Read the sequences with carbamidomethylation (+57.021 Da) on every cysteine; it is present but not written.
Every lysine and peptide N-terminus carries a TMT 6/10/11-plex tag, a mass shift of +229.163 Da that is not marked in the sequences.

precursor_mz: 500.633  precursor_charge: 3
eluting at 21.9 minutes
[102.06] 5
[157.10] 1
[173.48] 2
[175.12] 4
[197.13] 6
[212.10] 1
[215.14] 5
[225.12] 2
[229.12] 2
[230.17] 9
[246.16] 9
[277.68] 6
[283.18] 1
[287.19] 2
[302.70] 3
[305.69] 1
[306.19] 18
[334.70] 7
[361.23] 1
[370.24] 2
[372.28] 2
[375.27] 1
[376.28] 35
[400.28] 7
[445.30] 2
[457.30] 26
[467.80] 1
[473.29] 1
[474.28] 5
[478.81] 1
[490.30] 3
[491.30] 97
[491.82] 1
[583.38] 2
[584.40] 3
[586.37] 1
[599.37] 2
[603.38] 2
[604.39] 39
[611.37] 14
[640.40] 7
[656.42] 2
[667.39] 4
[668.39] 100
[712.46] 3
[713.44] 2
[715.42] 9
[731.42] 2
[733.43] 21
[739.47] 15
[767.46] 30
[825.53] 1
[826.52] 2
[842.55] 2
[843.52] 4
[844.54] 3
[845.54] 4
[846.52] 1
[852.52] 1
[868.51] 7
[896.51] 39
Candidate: GLGPGGVELN[Deamidated]K
Posterior probability: 99%
Modified residues: deamidation on N10; Formula: C61[13C]8H116N14[15N]2O20; Monoisotopic mass: 1498.8761 Da; Backbone bonds with an ion: 9 of 10; From protein: Uncharacterized protein (CHLRE_17g738000v5, A0A2K3CRI8); Neutral mass: 1498.877 Da
Peaks accounted for:
y1 376.28
y2 491.30
y2 2+ 246.16
y3 604.39
y3 2+ 302.70
y4 733.43
b1 287.19
b2 400.28
b3 457.30
b5 611.37
b6 668.39
b7 767.46
b8 896.51
y2-H2O 473.29
y2-NH3 474.28
y3-H2O 586.37
y4-H2O 715.42
a2 372.28
a5 583.38
a6 640.40
a7 739.47
a8 868.51
internal GV 157.10
internal GPG 212.10
internal VE 229.12
imm(E) 102.06
tag ion 230.17

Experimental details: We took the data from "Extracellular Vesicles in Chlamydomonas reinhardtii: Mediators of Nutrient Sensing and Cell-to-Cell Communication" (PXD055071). The sample derives from Chlamydomonas reinhardtii. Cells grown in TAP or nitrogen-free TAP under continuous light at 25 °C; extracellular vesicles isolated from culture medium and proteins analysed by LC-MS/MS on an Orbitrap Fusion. Sample details: material: extracellular vesicles from culture medium. The proteins had been digested by trypsin. Which instrument and fragmentation? Orbitrap Fusion and HCD.